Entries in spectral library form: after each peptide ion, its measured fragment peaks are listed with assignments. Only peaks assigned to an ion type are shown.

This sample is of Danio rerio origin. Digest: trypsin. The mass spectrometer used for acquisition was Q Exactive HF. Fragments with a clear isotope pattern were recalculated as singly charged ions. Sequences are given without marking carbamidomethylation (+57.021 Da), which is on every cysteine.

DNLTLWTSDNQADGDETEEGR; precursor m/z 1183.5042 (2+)
peak 175.119 / 43 = y1
peak 230.078 / 199 = b2
peak 232.141 / 130 = y2
peak 315.166 / 26 = a3
peak 343.162 / 155 = b3
peak 361.183 / 110 = y3
peak 426.197 / 473 = b4-H2O
peak 444.210 / 173 = b4
peak 490.227 / 64 = y4
peak 539.281 / 350 = b5-H2O
peak 557.292 / 86 = b5
peak 591.271 / 114 = y5
peak 720.317 / 169 = y6
peak 725.364 / 37 = b6-H2O
peak 726.349 / 88 = b6-NH3
peak 743.371 / 121 = b6
peak 827.401 / 37 = b7-NH3
peak 835.339 / 31 = y7
peak 844.417 / 76 = b7
peak 892.364 / 412 = y8
peak 989.385 / 27 = y9-H2O
peak 1007.393 / 247 = y9
peak 1078.428 / 327 = y10
peak 1206.483 / 91 = y11
peak 1320.528 / 265 = y12
peak 1435.559 / 183 = y13
peak 1522.589 / 601 = y14
peak 1605.638 / 39 = y15-H2O
peak 1606.616 / 94 = y15-NH3
peak 1623.636 / 1000 = y15
peak 1809.722 / 378 = y16
peak 1904.780 / 31 = y17-H2O
peak 1922.799 / 150 = y17
Reliability: 99%